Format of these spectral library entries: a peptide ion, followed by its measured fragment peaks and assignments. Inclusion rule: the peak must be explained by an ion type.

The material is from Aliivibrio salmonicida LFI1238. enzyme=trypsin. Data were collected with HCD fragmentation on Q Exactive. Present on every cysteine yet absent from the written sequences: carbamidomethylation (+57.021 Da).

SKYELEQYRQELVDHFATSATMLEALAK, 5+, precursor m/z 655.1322
243.134 → 19 "internal EL"
245.131 → 6 "internal ML"
265.118 → 8 "internal YE-CO"
293.113 → 10 "internal YE"
296.160 → 9 "internal LEA-H2O"
314.171 → 35 "internal LEA"
322.702 → 8 "y6 2+"
331.234 → 19 "y3"
361.187 → 8 "b3-H2O"
379.197 → 15 "b3"
385.207 → 10 "internal EALA"
402.270 → 43 "y4"
427.255 → 6 "internal LEAL"
445.211 → 6 "internal MLEA"
508.239 → 6 "b4"
513.304 → 13 "y5-H2O"
531.313 → 78 "y5"
640.315 → 11 "b15 3+"
640.649 → 15 "b15 3+ iso1"
644.397 → 100 "y6"
689.337 → 11 "b16 3+"
713.016 → 15 "b17 3+"
727.849 → 6 "b11 2+"
732.357 → 6 "b6-H2O"
746.698 → 9 "b18 3+"
775.437 → 31 "y7"
876.485 → 8 "y8"
891.437 → 18 "b14 2+"
959.968 → 12 "b15 2+"
960.469 → 15 "b15 2+ iso1"
1033.502 → 8 "b16 2+"
1069.021 → 8 "b17 2+"
1198.579 → 6 "b20 2+"
1240.097 → 12 "b21-H2O 2+"
Estimated confidence: very strong

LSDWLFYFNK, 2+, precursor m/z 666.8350
120.081 → 58 "F immonium"
129.102 → 72 "y1-H2O"
130.086 → 17 "y1-NH3"
136.076 → 35 "Y immonium"
147.113 → 33 "y1"
159.091 → 100 "W immonium"
173.128 → 79 "a2"
183.113 → 19 "b2-H2O"
201.123 → 50 "b2"
243.145 → 6 "y2-H2O"
244.129 → 22 "y2-NH3"
261.156 → 74 "y2"
262.118 → 10 "internal FN"
272.175 → 17 "internal WL-CO"
274.118 → 35 "internal DW-CO"
283.144 → 37 "internal FY-CO"
298.139 → 36 "b3-H2O"
300.170 → 17 "internal WL"
302.113 → 41 "internal DW"
311.138 → 34 "internal FY"
316.150 → 39 "b3"
371.134 → 9 "internal SDW-H2O"
389.145 → 28 "internal SDW"
391.197 → 9 "y3-NH3"
408.223 → 57 "y3"
415.197 → 21 "internal DWL"
424.222 → 11 "internal LFY"
425.181 → 5 "internal YFN"
447.239 → 5 "internal WLF"
458.207 → 6 "internal FYF"
474.234 → 19 "a4"
484.218 → 5 "b4-H2O"
502.229 → 17 "b4"
562.265 → 5 "internal DWLF"
571.287 → 48 "y4"
718.354 → 55 "y5"
831.439 → 28 "y6"
1017.519 → 9 "y7"
1132.547 → 8 "y8"
1219.580 → 6 "y9"
1220.583 → 6 "y9 iso1"
Estimated confidence: very strong

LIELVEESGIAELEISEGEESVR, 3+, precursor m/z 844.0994
175.119 → 26 "y1"
185.128 → 16 "internal IA"
199.180 → 56 "a2"
201.087 → 19 "internal AE"
201.123 → 9 "internal IS"
215.139 → 20 "internal IE-CO"
217.082 → 7 "internal ES"
225.123 → 9 "internal IE-H2O"
227.175 → 35 "b2"
243.134 → 33 "internal IE"
274.187 → 8 "y2"
314.171 → 11 "internal IAE"
342.202 → 10 "internal ELV"
356.218 → 34 "b3"
361.219 → 17 "y3"
455.286 → 11 "internal IELV"
469.302 → 17 "b4"
490.262 → 19 "y4"
568.370 → 12 "b5"
619.303 → 9 "y5"
676.325 → 70 "y6"
787.353 → 7 "y7-H2O"
805.368 → 31 "y7"
874.386 → 7 "y8-H2O"
892.399 → 100 "y8"
952.494 → 7 "b9-H2O"
970.510 → 12 "b9"
1005.484 → 47 "y9"
1083.592 → 11 "b10"
1134.528 → 30 "y10"
1154.629 → 8 "b11"
1247.614 → 11 "y11"
1283.671 → 9 "b12"
1376.654 → 6 "y12"
1447.688 → 9 "y13"
Estimated confidence: very strong

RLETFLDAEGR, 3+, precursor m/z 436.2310
102.055 → 4 "E immonium"
112.087 → 3 "R-NH3 immonium"
120.081 → 100 "F immonium"
157.109 → 2 "y1-H2O"
158.092 → 4 "y1-NH3"
159.077 → 6 "internal DA-CO"
175.119 → 12 "y1"
187.071 → 4 "internal DA"
191.118 → 12 "b3-H2O 2+"
201.123 → 3 "internal LD-CO"
215.114 → 4 "y2-NH3"
229.118 → 4 "internal LD"
232.140 → 18 "y2"
270.192 → 2 "b2"
361.183 → 9 "y3"
399.235 → 5 "b3"
432.220 → 15 "y4"
472.287 → 3 "a4"
482.272 → 6 "b4-H2O"
500.283 → 14 "b4"
529.238 → 2 "y5-H2O"
547.247 → 27 "y5"
619.356 → 11 "a5"
647.351 → 22 "b5"
660.331 → 5 "y6"
Estimated confidence: very strong

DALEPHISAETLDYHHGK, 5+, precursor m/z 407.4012
147.113 → 12 "y1"
159.076 → 100 "a2"
183.113 → 8 "internal IS-H2O"
187.071 → 52 "b2"
187.108 → 20 "y2-NH3"
187.144 → 38 "internal TL-CO"
195.088 → 12 "internal HG"
197.128 → 8 "internal TL-H2O"
201.123 → 7 "internal IS"
204.134 → 25 "y2"
207.124 → 8 "internal PH-CO"
215.139 → 39 "internal TL"
223.155 → 9 "internal HI-CO"
235.119 → 53 "internal PH"
239.630 → 8 "y4 2+"
243.134 → 17 "internal LE"
251.150 → 12 "internal HI"
275.125 → 18 "internal HH"
300.155 → 13 "b3"
301.130 → 8 "internal YH"
321.161 → 36 "y5 2+"
323.183 → 7 "y3-H2O"
341.193 → 48 "y3"
348.203 → 11 "internal PHI"
369.669 → 10 "y6-H2O 2+"
378.675 → 48 "y6 2+"
416.156 → 14 "internal DYH"
435.214 → 20 "y7 2+"
477.244 → 10 "internal LEPH"
478.252 → 24 "y4"
485.741 → 12 "y8 2+"
506.273 → 10 "internal PHISA"
532.251 → 10 "b10 2+"
620.292 → 7 "y11-H2O 2+"
635.315 → 17 "internal PHISAE"
641.315 → 15 "y5"
756.342 → 29 "y6"
Estimated confidence: very strong

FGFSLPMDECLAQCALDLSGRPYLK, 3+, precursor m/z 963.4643
201.105 → 10 "internal PM-CO"
201.123 → 8 "internal SL"
205.097 → 30 "b2"
217.097 → 8 "internal FS-H2O"
229.100 → 7 "internal PM"
235.107 → 11 "internal FS"
260.196 → 6 "y2"
274.118 → 25 "internal GFS-H2O"
292.129 → 20 "internal GFS"
324.170 → 6 "a3"
344.127 → 30 "internal PMD"
352.165 → 12 "b3"
405.107 → 8 "internal DEC"
405.212 → 11 "internal GFSL"
421.187 → 28 "b4-H2O"
439.197 → 11 "b4"
473.170 → 22 "internal PMDE"
520.313 → 20 "y4"
524.286 → 17 "a5"
534.272 → 8 "b5-H2O"
552.281 → 7 "b5"
633.200 → 14 "internal PMDEC"
733.435 → 14 "y6"
746.285 → 12 "internal PMDECL"
820.466 → 24 "y7"
933.552 → 37 "y8"
997.496 → 8 "y17 2+"
1048.578 → 24 "y9"
1055.009 → 10 "y18 2+"
1160.544 → 9 "y20-NH3 2+"
1161.664 → 14 "y10"
1169.055 → 62 "y20 2+"
1169.556 → 100 "y20 2+ iso1"
1232.701 → 15 "y11"
1392.731 → 27 "y12"
1503.766 → 11 "y13-NH3"
1520.792 → 16 "y13"
1521.792 → 21 "y13 iso1"
1591.828 → 30 "y14"
1704.912 → 7 "y15"
Estimated confidence: very strong